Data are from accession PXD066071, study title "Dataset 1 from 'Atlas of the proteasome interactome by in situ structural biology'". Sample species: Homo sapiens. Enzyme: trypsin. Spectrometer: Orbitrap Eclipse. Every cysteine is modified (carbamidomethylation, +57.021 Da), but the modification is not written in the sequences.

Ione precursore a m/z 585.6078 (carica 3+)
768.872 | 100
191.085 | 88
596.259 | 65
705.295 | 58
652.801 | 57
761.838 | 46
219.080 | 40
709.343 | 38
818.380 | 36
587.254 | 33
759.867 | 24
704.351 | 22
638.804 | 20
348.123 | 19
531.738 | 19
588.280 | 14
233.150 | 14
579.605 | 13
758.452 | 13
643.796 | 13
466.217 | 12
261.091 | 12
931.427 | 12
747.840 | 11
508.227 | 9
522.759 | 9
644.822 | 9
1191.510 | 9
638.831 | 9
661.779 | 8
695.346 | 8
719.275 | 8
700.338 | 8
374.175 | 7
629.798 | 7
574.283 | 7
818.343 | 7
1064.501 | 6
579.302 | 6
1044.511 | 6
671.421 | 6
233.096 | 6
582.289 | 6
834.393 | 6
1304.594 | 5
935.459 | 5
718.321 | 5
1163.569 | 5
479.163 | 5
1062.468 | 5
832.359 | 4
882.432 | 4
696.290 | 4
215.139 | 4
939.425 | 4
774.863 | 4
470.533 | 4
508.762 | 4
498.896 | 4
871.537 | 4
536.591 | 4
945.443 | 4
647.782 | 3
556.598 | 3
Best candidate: SMEMLVEHQ(+0.98)AHDILT (confidence 0.90)
Precursor mass error: +0.0 ppm
Intensity explained: 54%
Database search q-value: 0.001
Protein: 26S proteasome non-ATPase regulatory subunit 13 (PSMD13, Q9UNM6)
Protein positions: 362-376
Neutral mass: 1753.802 Da
Residues the ladder does not order: H8-H11
Fragment matches:
* 233.150 = y2
* 935.459 = y8
* 1064.501 = y9
* 1163.569 = y10
* 582.289 = y10²⁺
* 638.831 = y11²⁺
* 704.351 = y12²⁺
* 768.872 = y13²⁺
* 834.393 = y14²⁺
* 556.598 = y14³⁺
* 219.080 = b2
* 348.123 = b3
* 479.163 = b4
* 647.782 = b11²⁺
* 705.295 = b12²⁺
* 761.838 = b13²⁺
* 818.380 = b14²⁺
* 215.139 = y2-H2O
* 695.346 = y12-H2O²⁺
* 759.867 = y13-H2O²⁺
* 696.290 = b12-H2O²⁺
* 191.085 = a2
* 579.605 = parent-H2O³⁺
* 233.096 = ME-CO internal
* 261.091 = ME internal
* 374.175 = EML internal